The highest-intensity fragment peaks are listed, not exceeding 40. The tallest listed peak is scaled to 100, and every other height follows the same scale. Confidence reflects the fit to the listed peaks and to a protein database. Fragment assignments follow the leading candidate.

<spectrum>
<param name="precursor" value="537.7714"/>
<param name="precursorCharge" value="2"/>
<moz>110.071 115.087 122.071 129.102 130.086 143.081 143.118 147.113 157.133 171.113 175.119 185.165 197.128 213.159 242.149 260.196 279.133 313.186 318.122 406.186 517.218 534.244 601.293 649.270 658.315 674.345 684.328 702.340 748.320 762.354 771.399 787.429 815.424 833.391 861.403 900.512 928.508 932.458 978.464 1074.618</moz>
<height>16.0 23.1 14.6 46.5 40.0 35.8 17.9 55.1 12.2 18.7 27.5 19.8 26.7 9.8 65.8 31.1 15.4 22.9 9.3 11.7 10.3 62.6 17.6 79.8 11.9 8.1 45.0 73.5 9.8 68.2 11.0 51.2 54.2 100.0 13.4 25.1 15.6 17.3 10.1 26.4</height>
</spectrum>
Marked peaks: y7 at 833.391, y5 at 649.270, y6 at 762.354, b3 at 242.149, y4 at 534.244, b2 at 143.081, y1 at 175.119, a2 at 115.087, b4 at 313.186, int AV at 171.113, int AV-CO at 143.118, y8 at 932.458, y3 at 406.186, y4-NH3 at 517.218, y2-NH3 at 318.122
Candidate sequences:
1) AAVAIDQAC[Carbamidomethyl]R (0.99)
Formula: C43H75N15O15S
Calculated monoisotopic mass: 1073.5288 Da
Precursor mass error: -0.5 ppm
Intensity explained: 46%
Measured neutral mass: 1073.528 Da
Stretches of unproven order: A8-C9

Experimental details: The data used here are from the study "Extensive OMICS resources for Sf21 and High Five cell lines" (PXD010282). Species listed for the study: Spodoptera frugiperda and Trichoplusia ni. The sample: strain: Sf21; material: cells; extract: tryptic peptides, high pH reversed-phase prefractionated; method: MaxQuant Andromeda peak list, HCD FTMS. Digested with trypsin. Fragments with a clear isotope pattern were recalculated as singly charged ions.